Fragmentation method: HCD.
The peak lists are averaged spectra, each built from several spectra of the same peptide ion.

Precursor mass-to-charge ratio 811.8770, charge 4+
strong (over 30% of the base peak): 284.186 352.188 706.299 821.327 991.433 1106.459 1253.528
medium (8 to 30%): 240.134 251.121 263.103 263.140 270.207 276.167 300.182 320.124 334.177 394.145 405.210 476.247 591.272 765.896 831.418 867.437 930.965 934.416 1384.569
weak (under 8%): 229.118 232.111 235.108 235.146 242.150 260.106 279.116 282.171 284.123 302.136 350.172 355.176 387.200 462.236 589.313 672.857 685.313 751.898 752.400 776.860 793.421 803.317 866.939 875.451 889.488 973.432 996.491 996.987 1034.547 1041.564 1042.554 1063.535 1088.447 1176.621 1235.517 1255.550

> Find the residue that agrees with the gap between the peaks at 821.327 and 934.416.
The residue mass of leucine or isoleucine (L/I) is 113.084, which matches the gap of 113.089.

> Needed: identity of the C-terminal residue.
Arginine, i.e. R.

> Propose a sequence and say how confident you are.
KFADMTNVRIPAWMAQMFDGLDDDAETR
Conf.: 0.99

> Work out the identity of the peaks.
229.118 LD internal, 232.111 QM-28 internal, 235.108 FD-28 internal, 251.121 MF-28 internal, 260.106 QM internal, 263.103 FD internal, 276.167 b2, 279.116 MF internal, 284.123 AET-18 internal, 302.136 AET internal, 320.124 FDG internal, 355.176 PAW internal, 387.200 y3-18, 394.145 MFD internal, 405.210 y3, 462.236 b4, 476.247 y4, 591.272 y5, 672.857 b12^2, 685.313 PAWMAQ internal, 706.299 y6, 765.896 b13^2, 803.317 y7-18, 821.327 y7, 831.418 b14^2, 866.939 b15^2, 867.437 b15^2 iso1, 930.965 b16^2, 934.416 y8, 973.432 y9-18, 991.433 y9, 996.491 b17^2, 996.987 b17^2 iso1, 1063.535 b9, 1088.447 y10-18, 1106.459 y10, 1176.621 b10, 1235.517 y11-18, 1253.528 y11, 1384.569 y12